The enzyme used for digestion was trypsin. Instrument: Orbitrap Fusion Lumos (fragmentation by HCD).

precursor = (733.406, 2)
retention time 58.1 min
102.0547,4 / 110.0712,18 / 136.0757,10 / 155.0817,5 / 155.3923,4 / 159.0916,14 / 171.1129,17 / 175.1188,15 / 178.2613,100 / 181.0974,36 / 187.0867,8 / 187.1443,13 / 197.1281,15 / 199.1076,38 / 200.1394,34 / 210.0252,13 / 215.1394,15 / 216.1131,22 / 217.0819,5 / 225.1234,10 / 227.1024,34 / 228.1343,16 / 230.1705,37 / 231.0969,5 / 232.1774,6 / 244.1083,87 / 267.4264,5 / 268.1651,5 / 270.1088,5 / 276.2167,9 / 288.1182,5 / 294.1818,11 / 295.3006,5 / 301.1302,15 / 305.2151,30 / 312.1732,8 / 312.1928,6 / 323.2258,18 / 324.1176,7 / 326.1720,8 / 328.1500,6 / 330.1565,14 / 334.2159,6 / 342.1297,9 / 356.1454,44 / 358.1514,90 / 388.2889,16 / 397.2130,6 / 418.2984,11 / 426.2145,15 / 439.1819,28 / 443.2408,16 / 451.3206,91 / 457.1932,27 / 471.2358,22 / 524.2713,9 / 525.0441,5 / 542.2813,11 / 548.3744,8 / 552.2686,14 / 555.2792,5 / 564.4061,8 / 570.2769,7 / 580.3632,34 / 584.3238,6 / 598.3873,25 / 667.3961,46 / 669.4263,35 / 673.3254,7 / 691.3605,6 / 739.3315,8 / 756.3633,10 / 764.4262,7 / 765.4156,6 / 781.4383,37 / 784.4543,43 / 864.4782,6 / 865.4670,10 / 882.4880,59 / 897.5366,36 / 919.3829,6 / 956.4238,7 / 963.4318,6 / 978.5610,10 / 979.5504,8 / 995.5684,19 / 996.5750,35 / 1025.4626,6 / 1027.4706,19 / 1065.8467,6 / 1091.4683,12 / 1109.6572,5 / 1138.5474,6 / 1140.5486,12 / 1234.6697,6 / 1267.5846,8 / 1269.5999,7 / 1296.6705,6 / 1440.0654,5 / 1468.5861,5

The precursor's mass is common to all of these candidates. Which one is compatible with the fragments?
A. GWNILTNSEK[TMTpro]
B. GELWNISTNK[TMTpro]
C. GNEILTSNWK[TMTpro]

A.

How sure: 99%
Fragment matches: 451.3206 y(1)+, 580.3632 y(2)+, 667.3961 y(3)+, 781.4383 y(4)+, 882.4880 y(5)+, 995.5684 y(6)+, 244.1083 b(2)+, 358.1514 b(3)+, 471.2358 b(4)+, 584.3238 b(5)+, 864.4782 y(5)-H2O+, 865.4670 y(5)-NH3+, 216.1131 a(2)+, 330.1565 a(3)+, 443.2408 a(4)+, 102.0547 imm E, 159.0916 imm W, 305.2151 cleaved tag